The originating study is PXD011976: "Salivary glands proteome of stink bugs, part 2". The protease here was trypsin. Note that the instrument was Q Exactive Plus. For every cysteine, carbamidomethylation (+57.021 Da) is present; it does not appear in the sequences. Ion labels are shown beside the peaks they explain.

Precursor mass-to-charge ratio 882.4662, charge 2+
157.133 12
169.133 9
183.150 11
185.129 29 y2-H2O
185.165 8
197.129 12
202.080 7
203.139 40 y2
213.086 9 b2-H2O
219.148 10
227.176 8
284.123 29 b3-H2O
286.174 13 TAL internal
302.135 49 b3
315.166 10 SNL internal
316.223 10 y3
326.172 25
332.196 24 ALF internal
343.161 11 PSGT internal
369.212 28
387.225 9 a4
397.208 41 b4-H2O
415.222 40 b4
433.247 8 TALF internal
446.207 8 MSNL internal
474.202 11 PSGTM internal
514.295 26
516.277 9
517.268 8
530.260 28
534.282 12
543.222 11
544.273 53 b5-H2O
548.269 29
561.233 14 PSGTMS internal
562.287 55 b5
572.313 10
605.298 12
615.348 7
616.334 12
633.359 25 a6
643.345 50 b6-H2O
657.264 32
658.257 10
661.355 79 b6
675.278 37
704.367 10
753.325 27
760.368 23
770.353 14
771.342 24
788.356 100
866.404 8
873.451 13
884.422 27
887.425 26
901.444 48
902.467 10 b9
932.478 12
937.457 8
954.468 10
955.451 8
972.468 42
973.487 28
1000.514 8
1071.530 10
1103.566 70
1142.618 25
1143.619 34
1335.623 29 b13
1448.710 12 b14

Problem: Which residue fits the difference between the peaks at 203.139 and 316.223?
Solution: Difference 113.084, in line with leucine or isoleucine (L/I) (residue mass 113.084).

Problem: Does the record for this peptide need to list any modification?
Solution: None.

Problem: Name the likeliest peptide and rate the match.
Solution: ETALFVPSGTMSNLLAL
Posterior probability: 0.99